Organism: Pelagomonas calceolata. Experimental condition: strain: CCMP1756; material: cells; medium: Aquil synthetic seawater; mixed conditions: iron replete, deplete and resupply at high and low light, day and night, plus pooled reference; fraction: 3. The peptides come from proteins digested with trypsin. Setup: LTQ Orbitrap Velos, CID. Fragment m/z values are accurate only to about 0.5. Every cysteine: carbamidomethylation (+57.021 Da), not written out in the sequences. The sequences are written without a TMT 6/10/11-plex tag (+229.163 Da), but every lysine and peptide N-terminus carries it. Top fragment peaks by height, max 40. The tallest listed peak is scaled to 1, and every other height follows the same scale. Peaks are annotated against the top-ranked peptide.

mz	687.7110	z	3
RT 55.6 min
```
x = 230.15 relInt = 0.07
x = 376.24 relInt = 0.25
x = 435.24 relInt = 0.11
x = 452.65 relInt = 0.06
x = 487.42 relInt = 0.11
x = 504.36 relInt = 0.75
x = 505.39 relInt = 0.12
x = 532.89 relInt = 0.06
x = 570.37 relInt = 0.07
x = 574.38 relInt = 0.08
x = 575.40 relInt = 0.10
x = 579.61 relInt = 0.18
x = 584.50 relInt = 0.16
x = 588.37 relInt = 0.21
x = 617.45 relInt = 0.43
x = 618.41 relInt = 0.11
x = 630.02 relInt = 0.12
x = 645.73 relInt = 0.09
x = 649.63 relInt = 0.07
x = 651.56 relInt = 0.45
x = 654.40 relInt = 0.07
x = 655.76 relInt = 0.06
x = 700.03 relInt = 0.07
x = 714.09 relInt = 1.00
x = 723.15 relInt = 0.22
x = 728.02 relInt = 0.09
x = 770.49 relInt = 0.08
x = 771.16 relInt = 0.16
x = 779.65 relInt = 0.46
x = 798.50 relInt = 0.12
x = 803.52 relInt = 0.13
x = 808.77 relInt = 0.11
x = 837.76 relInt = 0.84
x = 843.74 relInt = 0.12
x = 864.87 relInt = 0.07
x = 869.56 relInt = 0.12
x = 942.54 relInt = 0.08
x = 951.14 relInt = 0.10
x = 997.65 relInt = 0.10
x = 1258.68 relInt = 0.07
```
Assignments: 376.24 [y1], 504.36 [y2], 617.45 [y3], 803.52 [y4], 532.89 [y6²⁺], 588.37 [b4], 798.50 [b6], 869.56 [b7], 435.24 [b7²⁺], 997.65 [b8], 579.61 [b9²⁺], 1258.68 [b10], 630.02 [b10²⁺], 723.15 [b11²⁺], 779.65 [b12²⁺], 843.74 [b13²⁺], 714.09 [b11-H2O²⁺], 487.42 [b3 or y2-NH3], 505.39 [y2 isotope], 618.41 [y3 isotope]
Shortlist: {"EGATPLAQCTWIQK": 0.99}
Mods: only the fixed ones
Formula: C86[13C]8H151N21[15N]2O26S
Theoretical neutral mass: 2060.1130 Da
Precursor error: -0.9 ppm
Neutral mass: 2060.111 Da